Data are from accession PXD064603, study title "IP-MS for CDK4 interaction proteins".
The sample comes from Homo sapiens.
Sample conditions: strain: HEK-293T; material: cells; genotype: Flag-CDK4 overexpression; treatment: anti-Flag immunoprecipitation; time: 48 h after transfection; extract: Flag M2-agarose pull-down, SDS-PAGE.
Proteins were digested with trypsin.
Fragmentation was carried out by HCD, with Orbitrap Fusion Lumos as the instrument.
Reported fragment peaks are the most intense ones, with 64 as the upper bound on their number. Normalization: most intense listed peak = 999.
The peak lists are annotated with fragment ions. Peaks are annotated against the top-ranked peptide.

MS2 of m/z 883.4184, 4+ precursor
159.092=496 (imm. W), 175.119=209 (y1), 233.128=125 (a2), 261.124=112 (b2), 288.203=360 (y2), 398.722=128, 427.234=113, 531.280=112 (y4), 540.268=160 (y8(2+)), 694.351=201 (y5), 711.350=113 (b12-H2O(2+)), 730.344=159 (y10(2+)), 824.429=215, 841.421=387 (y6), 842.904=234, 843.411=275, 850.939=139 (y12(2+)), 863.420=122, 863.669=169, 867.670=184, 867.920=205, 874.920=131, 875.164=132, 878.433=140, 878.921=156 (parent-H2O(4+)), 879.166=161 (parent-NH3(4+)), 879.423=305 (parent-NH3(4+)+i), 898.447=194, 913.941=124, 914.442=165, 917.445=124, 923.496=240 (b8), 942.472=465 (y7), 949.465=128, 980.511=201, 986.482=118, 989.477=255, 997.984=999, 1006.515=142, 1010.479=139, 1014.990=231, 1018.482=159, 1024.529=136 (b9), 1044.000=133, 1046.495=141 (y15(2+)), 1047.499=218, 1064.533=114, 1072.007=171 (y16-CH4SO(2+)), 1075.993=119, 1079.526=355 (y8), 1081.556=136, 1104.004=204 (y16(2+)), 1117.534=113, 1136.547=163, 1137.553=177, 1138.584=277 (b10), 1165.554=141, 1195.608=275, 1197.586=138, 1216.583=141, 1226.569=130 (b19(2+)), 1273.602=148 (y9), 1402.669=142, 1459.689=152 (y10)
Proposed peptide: YPIEHGIITNWDDM[+15.9949]EKIWH[+57.0215]HTFYNELR
Confidence: 60%
Also possible: YPIEHGIITNWDDM[+15.9949]EKIWHH[+57.0215]TFYNELR (5%)